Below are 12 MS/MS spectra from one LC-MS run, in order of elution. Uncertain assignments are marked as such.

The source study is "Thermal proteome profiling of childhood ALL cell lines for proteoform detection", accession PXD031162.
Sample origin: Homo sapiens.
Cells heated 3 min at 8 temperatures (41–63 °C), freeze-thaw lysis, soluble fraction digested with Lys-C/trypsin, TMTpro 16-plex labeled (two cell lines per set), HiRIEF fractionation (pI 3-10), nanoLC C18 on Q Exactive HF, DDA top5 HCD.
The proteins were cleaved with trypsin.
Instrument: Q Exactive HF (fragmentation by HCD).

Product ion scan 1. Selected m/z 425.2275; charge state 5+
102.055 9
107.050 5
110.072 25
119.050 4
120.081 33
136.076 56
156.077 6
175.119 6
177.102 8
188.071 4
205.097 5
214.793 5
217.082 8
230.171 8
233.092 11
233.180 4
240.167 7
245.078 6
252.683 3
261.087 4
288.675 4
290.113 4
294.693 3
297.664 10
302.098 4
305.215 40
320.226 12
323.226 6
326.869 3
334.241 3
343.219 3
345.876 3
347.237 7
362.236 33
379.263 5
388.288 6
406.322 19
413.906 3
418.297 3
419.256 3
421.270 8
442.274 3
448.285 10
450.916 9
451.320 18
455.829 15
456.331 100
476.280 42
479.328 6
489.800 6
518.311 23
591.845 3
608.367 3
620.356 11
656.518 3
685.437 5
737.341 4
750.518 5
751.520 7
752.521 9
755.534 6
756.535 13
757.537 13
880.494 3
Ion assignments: 451.320 [y1 +K(tmtpro)], 294.693 [y2^2+ +H], 685.437 [y3 +P], 343.219 [y3^2+], 421.270 [y4^2+ +R], 489.800 [y5^2+ +H], 326.869 [y5^3+], 518.311 [y6^2+ +G], 345.876 [y6^3+], 591.845 [y7^2+ +F], 620.356 [y8^2+ +G], 413.906 [y8^3+], 362.236 [b1 +(tmtpro)-G], 476.280 [b2 +N], 737.341 [b4-17], 334.241 [a1], 448.285 [a2], 177.102 [internal GF-28], 205.097 [internal GF], 217.082 [internal DE-28], 245.078 [internal DE], 302.098 [internal DEG], 102.055 [imm. E], 110.072 [imm. H], 120.081 [imm. F], 136.076 [imm. Y], 305.215 [whole tag]
Sequence: (tmtpro)-GNYDEGFGHRPHK(tmtpro) [confident]
Share of listed intensity explained: 52%
Protein's organism: Homo sapiens
Observed mass: 2121.101 Da

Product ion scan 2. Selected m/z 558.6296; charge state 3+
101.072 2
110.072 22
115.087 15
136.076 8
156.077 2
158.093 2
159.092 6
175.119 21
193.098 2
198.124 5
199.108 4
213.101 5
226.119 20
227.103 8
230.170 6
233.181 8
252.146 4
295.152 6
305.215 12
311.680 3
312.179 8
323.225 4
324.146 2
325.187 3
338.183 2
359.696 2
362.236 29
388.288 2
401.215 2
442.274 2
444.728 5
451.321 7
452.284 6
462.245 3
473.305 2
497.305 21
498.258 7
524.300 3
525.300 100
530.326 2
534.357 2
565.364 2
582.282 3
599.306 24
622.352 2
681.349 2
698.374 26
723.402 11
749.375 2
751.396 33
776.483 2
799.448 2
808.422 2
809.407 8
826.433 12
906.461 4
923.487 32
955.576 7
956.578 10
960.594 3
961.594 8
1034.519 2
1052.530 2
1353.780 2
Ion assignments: 175.119 [y1 +R], 312.179 [y2 +H], 498.258 [y3 +W], 599.306 [y4 +T], 698.374 [y5 +V], 826.433 [y6 +Q], 923.487 [y7 +P], 462.245 [y7^2+], 1052.530 [y8 +E], 362.236 [b1 +(tmtpro)-G], 525.300 [b2 +Y], 622.352 [b3 +P], 751.396 [b4 +E], 158.093 [y1-17], 295.152 [y2-17], 582.282 [y4-17], 681.349 [y5-17], 808.422 [y6-18], 809.407 [y6-17], 906.461 [y7-17], 1034.519 [y8-18], 497.305 [a2], 723.402 [a4], 198.124 [internal PQ-28], 199.108 [internal PE-28], 226.119 [internal PQ], 227.103 [internal PE], 324.146 [internal WH], 325.187 [internal PQV], 749.375 [internal PQVTWH], 101.072 [imm. Q], 110.072 [imm. H], 136.076 [imm. Y], 159.092 [imm. W], 305.215 [whole tag]
Sequence: (tmtpro)-GYPEPQVTWHR [confident]
Share of listed intensity explained: 79%
Protein's organism: Homo sapiens
Observed mass: 1672.867 Da

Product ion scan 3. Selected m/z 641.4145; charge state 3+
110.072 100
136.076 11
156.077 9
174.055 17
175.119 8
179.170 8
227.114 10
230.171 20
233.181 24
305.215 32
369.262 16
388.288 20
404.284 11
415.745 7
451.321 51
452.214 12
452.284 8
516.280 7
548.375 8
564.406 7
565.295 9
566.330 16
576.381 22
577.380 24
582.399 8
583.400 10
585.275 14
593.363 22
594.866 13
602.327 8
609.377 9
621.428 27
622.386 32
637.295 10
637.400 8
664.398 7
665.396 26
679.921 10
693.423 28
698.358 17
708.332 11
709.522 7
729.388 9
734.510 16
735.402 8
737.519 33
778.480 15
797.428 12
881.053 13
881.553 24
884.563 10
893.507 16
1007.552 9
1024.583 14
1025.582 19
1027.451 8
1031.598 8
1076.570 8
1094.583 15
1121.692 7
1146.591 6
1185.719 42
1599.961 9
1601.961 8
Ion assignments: 451.321 [y1 +K(tmtpro)], 564.406 [y2 +I], 621.428 [y3 +G], 734.510 [y4 +I], 1185.719 [y8], 593.363 [y8^2+], 737.519 [b1 +(tmtpro)-K(tmtpro)], 369.262 [b1^2+], 594.866 [b5^2+], 679.921 [b7^2+ +IG], 709.522 [a1], 452.214 [internal PPQE], 565.295 [internal PPQEI], 305.215 [whole tag]
Sequence: (tmtpro)-K(tmtpro)PPQEIGIK(tmtpro) [confident]
Share of listed intensity explained: 29%
Protein's organism: Homo sapiens
Observed mass: 1921.222 Da

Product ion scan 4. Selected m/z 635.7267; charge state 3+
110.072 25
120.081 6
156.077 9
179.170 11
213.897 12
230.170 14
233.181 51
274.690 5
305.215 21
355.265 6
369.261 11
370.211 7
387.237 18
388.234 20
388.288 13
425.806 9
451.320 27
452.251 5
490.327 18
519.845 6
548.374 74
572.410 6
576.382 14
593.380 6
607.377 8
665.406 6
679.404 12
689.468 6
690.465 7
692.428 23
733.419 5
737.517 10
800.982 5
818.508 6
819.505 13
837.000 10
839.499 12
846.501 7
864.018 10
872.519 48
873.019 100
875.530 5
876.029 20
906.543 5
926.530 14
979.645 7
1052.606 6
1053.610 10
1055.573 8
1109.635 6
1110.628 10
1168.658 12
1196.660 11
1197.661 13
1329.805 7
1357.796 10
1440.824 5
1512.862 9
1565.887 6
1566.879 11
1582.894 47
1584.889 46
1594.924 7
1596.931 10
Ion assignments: 451.320 [y1 +K(tmtpro)], 548.374 [y2 +P], 274.690 [y2^2+], 692.428 [y4 +GS], 839.499 [y5 +F], 926.530 [y6 +S], 1055.573 [y7 +E], 1168.658 [y8 +I], 737.517 [b1 +(tmtpro)-K(tmtpro)], 369.261 [b1^2+], 425.806 [b2^2+ +I], 979.645 [b3 +E], 490.327 [b3^2+], 607.377 [b5^2+ +SF], 1357.796 [b7 +GS], 679.404 [b7^2+], 1329.805 [a7], 120.081 [imm. F], 305.215 [whole tag]
Sequence: (tmtpro)-K(tmtpro)IESFGSPK(tmtpro) [confident]
Share of listed intensity explained: 31%
Protein's organism: Homo sapiens
Observed mass: 1904.158 Da

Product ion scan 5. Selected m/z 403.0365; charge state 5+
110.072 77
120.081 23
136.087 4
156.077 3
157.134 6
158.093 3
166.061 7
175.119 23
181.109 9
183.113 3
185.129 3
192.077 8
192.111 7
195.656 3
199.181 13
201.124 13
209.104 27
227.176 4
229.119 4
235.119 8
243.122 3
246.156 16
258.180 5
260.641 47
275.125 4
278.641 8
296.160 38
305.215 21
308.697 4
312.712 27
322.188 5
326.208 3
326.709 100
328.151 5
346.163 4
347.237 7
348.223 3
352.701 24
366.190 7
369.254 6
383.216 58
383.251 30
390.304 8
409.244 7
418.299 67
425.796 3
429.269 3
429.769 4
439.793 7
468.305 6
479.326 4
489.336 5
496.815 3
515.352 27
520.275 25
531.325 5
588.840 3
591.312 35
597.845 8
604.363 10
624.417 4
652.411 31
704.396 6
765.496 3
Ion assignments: 175.119 [y1 +R], 246.156 [y2 +A], 383.216 [y3 +H], 192.111 [y3^2+], 520.275 [y4 +H], 260.641 [y4^2+], 591.312 [y5 +A], 296.160 [y5^2+], 704.396 [y6 +I], 352.701 [y6^2+], 409.244 [y7^2+ +L], 418.299 [b1 +(tmtpro)-L], 515.352 [b2 +P], 652.411 [b3 +H], 326.709 [b3^2+], 765.496 [b4 +I], 383.251 [b4^2+], 439.793 [b5^2+ +I], 468.305 [b6^2+ +G], 496.815 [b7^2+ +G], 597.845 [b9^2+ +SD], 158.093 [y1-17], 366.190 [y3-17], 531.325 [b8-18^2+], 588.840 [b9-18^2+], 390.304 [a1], 624.417 [a3], 157.134 [internal IA-28], 181.109 [internal AH-28], 185.129 [internal IA], 199.181 [internal II-28], 201.124 [internal DL-28], 209.104 [internal AH], 227.176 [internal II], 229.119 [internal DL], 235.119 [internal PH], 275.125 [internal HH], 322.188 [internal IAH], 346.163 [internal AHH], 110.072 [imm. H], 305.215 [whole tag]
Sequence: (tmtpro)-LPHIIGGSDLIAHHAR [confident]
Share of listed intensity explained: 84%
Protein's organism: Homo sapiens
Observed mass: 2010.146 Da

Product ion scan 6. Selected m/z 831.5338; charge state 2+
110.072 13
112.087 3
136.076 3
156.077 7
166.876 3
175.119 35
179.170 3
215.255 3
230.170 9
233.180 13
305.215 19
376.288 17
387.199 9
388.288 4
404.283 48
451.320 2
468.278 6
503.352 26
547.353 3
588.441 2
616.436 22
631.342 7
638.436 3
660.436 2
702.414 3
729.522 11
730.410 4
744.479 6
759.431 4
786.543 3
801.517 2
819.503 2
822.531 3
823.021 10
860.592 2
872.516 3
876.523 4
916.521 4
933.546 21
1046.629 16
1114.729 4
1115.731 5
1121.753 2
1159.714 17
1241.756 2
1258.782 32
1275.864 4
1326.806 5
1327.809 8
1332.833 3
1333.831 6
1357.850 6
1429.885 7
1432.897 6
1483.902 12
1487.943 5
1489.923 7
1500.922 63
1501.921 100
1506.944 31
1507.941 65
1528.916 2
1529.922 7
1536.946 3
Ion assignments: 175.119 [y1 +R], 387.199 [y3 +PD], 819.503 [y4 +K(tmtpro)], 876.523 [y5 +G], 933.546 [y6 +G], 1046.629 [y7 +I], 1159.714 [y8 +L], 1258.782 [y9 +V], 404.283 [b1 +(tmtpro)-V], 503.352 [b2 +V], 616.436 [b3 +L], 729.522 [b4 +I], 786.543 [b5 +G], 1275.864 [b7 +GK(tmtpro)], 638.436 [b7^2+], 1487.943 [b9 +PD], 744.479 [b9^2+], 916.521 [y6-17], 1241.756 [y9-17], 376.288 [a1], 588.441 [a3], 822.531 [precursor-18^2+], 823.021 [precursor-17^2+], 547.353 [internal GGK(tmtpro)], 660.436 [internal IGGK(tmtpro)], 702.414 [internal GK(tmtpro)PD], 112.087 [imm. R-17], 305.215 [whole tag]
Sequence: (tmtpro)-VVLIGGK(tmtpro)PDR [confident]
Share of listed intensity explained: 43%
Protein's organism: Homo sapiens
Observed mass: 1661.053 Da

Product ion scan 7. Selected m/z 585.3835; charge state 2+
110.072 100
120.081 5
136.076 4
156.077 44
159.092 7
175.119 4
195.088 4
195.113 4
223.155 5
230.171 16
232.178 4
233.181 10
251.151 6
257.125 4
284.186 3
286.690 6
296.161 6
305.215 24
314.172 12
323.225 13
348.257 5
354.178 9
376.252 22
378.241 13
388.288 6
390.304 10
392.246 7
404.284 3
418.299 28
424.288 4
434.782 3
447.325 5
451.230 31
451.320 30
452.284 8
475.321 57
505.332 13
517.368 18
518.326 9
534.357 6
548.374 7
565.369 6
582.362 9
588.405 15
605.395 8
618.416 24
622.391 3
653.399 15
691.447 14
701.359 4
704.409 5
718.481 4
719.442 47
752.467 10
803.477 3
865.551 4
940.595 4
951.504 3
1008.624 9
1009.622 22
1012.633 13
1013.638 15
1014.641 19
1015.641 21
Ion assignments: none made
Sequence: none found
Observed mass: 1168.752 Da

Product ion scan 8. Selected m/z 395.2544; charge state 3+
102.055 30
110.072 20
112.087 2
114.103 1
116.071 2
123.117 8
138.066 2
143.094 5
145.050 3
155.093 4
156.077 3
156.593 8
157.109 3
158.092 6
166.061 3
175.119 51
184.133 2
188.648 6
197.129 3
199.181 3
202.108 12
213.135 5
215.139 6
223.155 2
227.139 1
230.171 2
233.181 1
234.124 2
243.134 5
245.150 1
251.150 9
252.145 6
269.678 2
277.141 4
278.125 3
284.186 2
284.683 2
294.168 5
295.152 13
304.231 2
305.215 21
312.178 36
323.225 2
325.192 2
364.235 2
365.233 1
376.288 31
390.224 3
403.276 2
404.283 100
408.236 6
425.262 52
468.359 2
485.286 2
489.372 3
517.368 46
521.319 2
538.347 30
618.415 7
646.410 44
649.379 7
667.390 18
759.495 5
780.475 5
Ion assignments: 175.119 [y1 +R], 312.178 [y2 +H], 156.593 [y2^2+], 425.262 [y3 +I], 213.135 [y3^2+], 538.347 [y4 +I], 269.678 [y4^2+], 667.390 [y5 +E], 780.475 [y6 +L], 404.283 [b1 +(tmtpro)-V], 517.368 [b2 +L], 646.410 [b3 +E], 759.495 [b4 +I], 157.109 [y1-18], 158.092 [y1-17], 294.168 [y2-18], 295.152 [y2-17], 408.236 [y3-17], 521.319 [y4-17], 649.379 [y5-18], 325.192 [y5-18^2+], 376.288 [a1], 489.372 [a2], 618.415 [a3], 215.139 [internal LE-28], 223.155 [internal IH-28], 243.134 [internal LE], 251.150 [internal IH], 364.235 [internal IIH], 102.055 [imm. E], 110.072 [imm. H], 112.087 [imm. R-17], 305.215 [whole tag]
Sequence: (tmtpro)-VLEIIHR [probable]
Share of listed intensity explained: 86%
Observed mass: 1182.741 Da

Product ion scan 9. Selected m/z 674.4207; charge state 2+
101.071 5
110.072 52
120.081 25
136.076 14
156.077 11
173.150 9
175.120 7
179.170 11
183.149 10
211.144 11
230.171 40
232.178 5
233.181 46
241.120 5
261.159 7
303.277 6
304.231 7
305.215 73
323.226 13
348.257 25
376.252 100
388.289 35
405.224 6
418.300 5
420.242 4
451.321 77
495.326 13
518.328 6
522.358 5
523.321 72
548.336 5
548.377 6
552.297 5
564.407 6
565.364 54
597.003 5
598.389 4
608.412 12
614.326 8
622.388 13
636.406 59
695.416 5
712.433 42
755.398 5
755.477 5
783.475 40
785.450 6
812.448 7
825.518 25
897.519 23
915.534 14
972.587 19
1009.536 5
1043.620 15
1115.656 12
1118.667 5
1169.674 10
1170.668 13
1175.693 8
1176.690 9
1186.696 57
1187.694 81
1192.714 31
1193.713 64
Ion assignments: 451.321 [y1 +K(tmtpro)], 598.389 [y2 +F], 825.518 [y5 +VGA], 972.587 [y6 +F], 376.252 [b1 +(tmtpro)-A], 523.321 [b2 +F], 622.388 [b3 +V], 897.519 [b6 +GAF], 348.257 [a1], 495.326 [a2], 120.081 [imm. F], 305.215 [whole tag]
Sequence: (tmtpro)-AFVGAFK(tmtpro) [possible]
Observed mass: 1346.827 Da

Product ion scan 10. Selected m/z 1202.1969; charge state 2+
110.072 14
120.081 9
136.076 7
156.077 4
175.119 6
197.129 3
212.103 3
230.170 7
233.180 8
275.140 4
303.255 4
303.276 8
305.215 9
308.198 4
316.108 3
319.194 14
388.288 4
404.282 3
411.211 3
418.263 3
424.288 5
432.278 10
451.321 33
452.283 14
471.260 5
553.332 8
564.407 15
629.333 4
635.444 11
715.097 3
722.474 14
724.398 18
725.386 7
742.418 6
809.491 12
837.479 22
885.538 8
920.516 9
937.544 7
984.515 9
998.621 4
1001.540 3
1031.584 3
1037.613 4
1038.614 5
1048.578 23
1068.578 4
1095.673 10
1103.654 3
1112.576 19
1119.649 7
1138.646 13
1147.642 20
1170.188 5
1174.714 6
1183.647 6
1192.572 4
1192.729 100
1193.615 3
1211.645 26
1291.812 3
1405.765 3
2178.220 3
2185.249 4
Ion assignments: 451.321 [y1 +K(tmtpro)], 564.407 [y2 +L], 635.444 [y3 +A], 722.474 [y4 +S], 885.538 [y5 +Y], 998.621 [y6 +L], 1095.673 [y7 +P], 1192.729 [y8 +P], 1291.812 [y9 +V], 452.283 [b1 +(tmtpro)-F], 553.332 [b2 +T], 724.398 [b4 +GN], 837.479 [b5 +I], 984.515 [b6 +M(ox)], 1112.576 [b7 +Q], 1211.645 [b8 +V], 1405.765 [b10 +PP], 1174.714 [y8-18], 920.516 [b6-64], 1048.578 [b7-64], 1147.642 [b8-64], 424.288 [a1], 809.491 [a5], 1183.647 [a8], 1170.188 [precursor-64^2+], 197.129 [internal VP], 308.198 [internal PPL], 471.260 [internal PPLY], 629.333 [internal PPLYSA], 120.081 [imm. F], 136.076 [imm. Y], 305.215 [whole tag]
Sequence: (tmtpro)-FTGNIM(ox)QVPPLYSALK(tmtpro) [probable]
Share of listed intensity explained: 72%
Protein's organism: Homo sapiens
Observed mass: 2402.379 Da

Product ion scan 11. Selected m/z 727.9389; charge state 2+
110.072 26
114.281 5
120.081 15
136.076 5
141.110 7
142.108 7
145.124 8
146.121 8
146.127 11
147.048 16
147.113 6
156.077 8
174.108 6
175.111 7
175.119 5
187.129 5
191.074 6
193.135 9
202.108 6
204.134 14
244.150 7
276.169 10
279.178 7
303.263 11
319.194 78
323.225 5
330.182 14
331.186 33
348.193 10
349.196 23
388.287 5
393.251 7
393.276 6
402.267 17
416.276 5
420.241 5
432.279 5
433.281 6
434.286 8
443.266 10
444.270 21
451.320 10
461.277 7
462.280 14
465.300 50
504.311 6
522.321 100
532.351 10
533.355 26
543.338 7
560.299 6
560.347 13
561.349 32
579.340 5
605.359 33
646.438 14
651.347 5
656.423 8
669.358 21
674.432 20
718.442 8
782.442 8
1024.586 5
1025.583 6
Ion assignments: none made
Sequence: unassigned
Observed mass: 1453.863 Da

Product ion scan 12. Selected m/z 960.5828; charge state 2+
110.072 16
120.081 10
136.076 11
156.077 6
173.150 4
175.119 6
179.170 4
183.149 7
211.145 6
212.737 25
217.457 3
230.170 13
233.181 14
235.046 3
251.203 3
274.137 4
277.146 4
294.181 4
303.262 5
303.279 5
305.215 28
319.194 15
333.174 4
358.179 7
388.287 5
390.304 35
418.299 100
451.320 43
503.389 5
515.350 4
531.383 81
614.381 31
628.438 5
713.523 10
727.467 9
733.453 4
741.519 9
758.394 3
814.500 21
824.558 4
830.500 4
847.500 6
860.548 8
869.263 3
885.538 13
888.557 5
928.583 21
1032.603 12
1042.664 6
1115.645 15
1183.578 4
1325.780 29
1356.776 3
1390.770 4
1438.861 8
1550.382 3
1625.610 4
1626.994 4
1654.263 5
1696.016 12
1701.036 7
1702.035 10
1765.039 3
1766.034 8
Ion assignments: 451.320 [y1 +K(tmtpro)], 614.381 [y2 +Y], 727.467 [y3 +L], 814.500 [y4 +S], 885.538 [y5 +A], 1032.603 [y6 +F], 418.299 [b1 +(tmtpro)-I], 531.383 [b2 +L], 628.438 [b3 +P], 741.519 [b4 +I], 888.557 [b5 +M(ox)], 1115.645 [y7-64], 1325.780 [y9-64], 1438.861 [y10-64], 824.558 [b5-64], 1042.664 [b7-64], 390.304 [a1], 503.389 [a2], 713.523 [a4], 928.583 [precursor-64^2+], 183.149 [internal LP-28], 211.145 [internal LP], 358.179 [internal PIM(ox)], 120.081 [imm. F], 136.076 [imm. Y], 305.215 [whole tag]
Sequence: (tmtpro)-ILPIM(ox)FASLYK(tmtpro) [confident]
Share of listed intensity explained: 68%
Protein's organism: Homo sapiens
Observed mass: 1919.151 Da